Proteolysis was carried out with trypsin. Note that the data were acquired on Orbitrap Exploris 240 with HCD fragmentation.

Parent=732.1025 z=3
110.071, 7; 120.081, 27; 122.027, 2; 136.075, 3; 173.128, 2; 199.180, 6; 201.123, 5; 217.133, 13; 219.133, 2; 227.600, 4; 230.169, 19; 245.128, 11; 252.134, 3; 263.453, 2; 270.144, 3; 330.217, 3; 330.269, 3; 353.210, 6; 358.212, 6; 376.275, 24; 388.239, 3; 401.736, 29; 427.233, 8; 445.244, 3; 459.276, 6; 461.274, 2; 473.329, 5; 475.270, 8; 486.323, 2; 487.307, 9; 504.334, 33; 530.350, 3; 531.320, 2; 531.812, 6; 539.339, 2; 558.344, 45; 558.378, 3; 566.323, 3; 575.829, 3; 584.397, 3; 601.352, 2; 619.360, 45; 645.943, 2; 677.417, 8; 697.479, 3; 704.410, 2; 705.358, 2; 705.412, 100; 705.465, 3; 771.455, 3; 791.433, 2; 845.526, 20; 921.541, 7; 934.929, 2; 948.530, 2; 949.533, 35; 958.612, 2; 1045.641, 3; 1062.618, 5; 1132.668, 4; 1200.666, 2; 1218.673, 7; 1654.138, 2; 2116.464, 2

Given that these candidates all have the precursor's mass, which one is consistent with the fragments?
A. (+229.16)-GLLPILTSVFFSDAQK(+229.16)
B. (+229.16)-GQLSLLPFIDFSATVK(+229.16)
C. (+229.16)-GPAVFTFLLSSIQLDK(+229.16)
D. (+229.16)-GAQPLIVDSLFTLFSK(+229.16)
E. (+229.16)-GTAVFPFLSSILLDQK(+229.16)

Final answer: E, (+229.16)-GTAVFPFLSSILLDQK(+229.16). In terms of matched b and y ions, the counts are 2 for A, 1 for B, 5 for C, 1 for D and 13 for E.

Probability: 99%
Fragment ions: 120.081 F immonium, 173.128 internal-LS-CO, 201.123 internal-LS, 217.133 internal-FP-CO, 230.169 tag ion, 245.128 internal-FP, 358.212 y4-NH3^2, 376.275 y1, 388.239 b2, 445.244 internal-PFLS, 459.276 b3, 486.323 y2-H2O, 487.307 y2-NH3, 504.334 y2, 530.350 a4, 558.344 b4, 601.352 y3-H2O, 619.360 y3, 677.417 a5, 705.412 b5, 845.526 y5, 921.541 a7, 949.533 b7, 958.612 y6, 1045.641 y7, 1062.618 b8, 1132.668 y8, 1218.673 b10-H2O